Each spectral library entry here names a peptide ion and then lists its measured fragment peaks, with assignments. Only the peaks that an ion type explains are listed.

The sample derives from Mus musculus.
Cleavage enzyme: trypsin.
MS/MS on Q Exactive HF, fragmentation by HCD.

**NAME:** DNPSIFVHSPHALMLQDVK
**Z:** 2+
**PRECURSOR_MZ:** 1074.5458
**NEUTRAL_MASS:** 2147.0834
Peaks
    129.102 [92] (y1-H2O)
    147.112 [28] (y1)
    167.081 [19] (PS-H2O internal)
    185.091 [23] (PS internal)
    230.076 [83] (b2)
    246.181 [28] (y2)
    373.187 [17] (MLQ internal)
    396.148 [100] (b4-H2O)
    414.161 [27] (b4)
    509.230 [34] (b5-H2O)
    527.246 [15] (b5)
    674.307 [34] (b6)
    1151.617 [96] (y10)
    1238.646 [30] (y11)
    1375.704 [95] (y12)
    1621.851 [35] (y14)
Confidence: secure, 99%

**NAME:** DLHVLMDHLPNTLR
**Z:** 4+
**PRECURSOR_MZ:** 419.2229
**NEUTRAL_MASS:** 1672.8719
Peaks
    175.118 [100] (y1)
    201.123 [35] (a2)
    288.202 [41] (y2)
    348.164 [8] (b3-H2O)
    366.175 [61] (b3)
    384.132 [26] (MDH internal)
    389.252 [23] (y3)
    465.243 [29] (b4)
    481.229 [9] (b8++)
    578.328 [11] (b5)
    582.326 [10] (y5-H2O)
    583.321 [50] (y5-NH3)
    600.344 [46] (y5)
    824.406 [21] (b7)
Confidence: secure, 99%